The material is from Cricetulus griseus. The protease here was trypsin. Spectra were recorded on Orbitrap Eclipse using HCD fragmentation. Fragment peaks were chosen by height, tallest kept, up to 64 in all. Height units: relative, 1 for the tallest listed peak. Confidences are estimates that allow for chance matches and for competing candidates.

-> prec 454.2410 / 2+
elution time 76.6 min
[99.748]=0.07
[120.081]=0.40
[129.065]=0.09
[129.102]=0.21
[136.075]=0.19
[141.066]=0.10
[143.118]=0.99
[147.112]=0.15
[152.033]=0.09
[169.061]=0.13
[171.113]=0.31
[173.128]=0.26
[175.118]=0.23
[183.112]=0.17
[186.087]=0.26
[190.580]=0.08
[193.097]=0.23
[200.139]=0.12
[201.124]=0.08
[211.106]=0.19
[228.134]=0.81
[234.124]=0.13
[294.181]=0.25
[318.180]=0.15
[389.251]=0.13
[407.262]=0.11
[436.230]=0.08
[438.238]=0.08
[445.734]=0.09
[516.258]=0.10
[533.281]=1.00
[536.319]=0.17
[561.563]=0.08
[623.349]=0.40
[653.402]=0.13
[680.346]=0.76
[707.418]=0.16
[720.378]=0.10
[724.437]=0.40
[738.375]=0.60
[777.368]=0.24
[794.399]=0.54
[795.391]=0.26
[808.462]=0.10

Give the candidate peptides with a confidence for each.
INFPNFR
Est. probability: 99%
Alternative assignments: none close

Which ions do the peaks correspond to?
* 120.081 = imm(F)
* 175.118 = y1
* 200.139 = a2
* 211.106 = b2-NH3
* 228.134 = b2
* 436.230 = y3
* 516.258 = y4-NH3
* 533.281 = y4
* 680.346 = y5
* 777.368 = y6-NH3
* 794.399 = y6

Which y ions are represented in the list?
y1, y3, y4, y5 and y6.

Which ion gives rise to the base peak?
m/z 533.281 is labelled y4, which refers to the last 4 residues (PNFR), charge 1+.

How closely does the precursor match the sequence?
Against the calculated m/z of 454.2429, the error is -4.1 ppm.